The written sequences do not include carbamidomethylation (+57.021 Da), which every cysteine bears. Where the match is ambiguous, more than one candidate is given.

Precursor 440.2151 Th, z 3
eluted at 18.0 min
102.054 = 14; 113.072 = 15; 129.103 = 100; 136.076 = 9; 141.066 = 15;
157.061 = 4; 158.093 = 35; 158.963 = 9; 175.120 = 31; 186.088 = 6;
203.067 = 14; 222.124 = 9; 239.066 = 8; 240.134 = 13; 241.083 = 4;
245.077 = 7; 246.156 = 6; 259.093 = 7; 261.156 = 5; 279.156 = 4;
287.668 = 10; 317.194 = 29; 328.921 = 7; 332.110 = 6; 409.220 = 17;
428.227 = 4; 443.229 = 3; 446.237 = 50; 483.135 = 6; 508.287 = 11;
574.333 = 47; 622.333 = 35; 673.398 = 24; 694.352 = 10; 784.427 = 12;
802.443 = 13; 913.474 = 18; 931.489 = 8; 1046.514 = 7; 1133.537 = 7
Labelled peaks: 175.120 y1; 246.156 y2; 317.194 y3; 446.237 y4; 574.333 y5; 287.668 y5++; 673.398 y6; 802.443 y7; 931.489 y8; 1046.514 y9; 1133.537 y10; 186.088 b2; 428.227 y4-H2O; 279.156 y5-NH3++; 784.427 y7-H2O; 913.474 y8-H2O; 158.093 a2; 203.067 internal SD; 241.083 internal EE-H2O; 245.077 internal DE; 259.093 internal EE; 332.110 internal SDE
Plausible peptides:
1. NASDEEVKEAAR (0.99)
Formula: C52H87N17O23
Calculated mass: 1317.6161 Da
Protein: ABC transporter ATP-binding protein (FUT82_03055, A0A0B7GZ12)
Residues the ladder does not order: N1-A2

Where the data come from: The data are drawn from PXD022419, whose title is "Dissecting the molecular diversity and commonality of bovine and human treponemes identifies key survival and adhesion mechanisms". Experimental condition: material: cell pellet. The peptides come from proteins digested with trypsin. The instrument was Q Exactive.